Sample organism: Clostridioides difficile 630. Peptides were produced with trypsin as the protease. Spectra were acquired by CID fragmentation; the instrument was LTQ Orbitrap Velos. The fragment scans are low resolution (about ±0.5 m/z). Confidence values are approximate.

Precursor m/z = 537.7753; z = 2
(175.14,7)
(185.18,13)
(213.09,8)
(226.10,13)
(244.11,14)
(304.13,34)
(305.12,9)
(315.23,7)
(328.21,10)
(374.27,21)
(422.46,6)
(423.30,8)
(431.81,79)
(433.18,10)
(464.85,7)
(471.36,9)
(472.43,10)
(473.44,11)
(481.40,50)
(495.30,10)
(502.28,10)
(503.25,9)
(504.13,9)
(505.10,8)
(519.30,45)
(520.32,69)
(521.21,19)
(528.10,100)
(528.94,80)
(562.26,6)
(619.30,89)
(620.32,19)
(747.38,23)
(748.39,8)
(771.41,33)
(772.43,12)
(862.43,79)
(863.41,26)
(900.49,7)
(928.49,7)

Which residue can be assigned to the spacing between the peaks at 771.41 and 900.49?
Delta = 129.08; match: glutamate (E) (residue mass 129.04).

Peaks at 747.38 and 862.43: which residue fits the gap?
The gap comes to 115.05. The residue that fits is aspartate (D), residue mass 115.03.

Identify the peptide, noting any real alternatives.
IVDKGEEER
Chance of being right: 99%

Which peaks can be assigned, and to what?
175.14 -> y1, 185.18 -> a2, 213.09 -> b2, 304.13 -> y2, 328.21 -> b3, 374.27 -> y6^2+, 431.81 -> y7^2+, 433.18 -> y3, 472.43 -> y8-H2O^2+, 481.40 -> y8^2+, 495.30 -> b5-H2O, 562.26 -> y4, 619.30 -> y5, 620.32 -> y5 13C, 747.38 -> y6, 748.39 -> y6 13C, 771.41 -> b7, 772.43 -> b7 13C, 862.43 -> y7, 863.41 -> y7 13C, 900.49 -> b8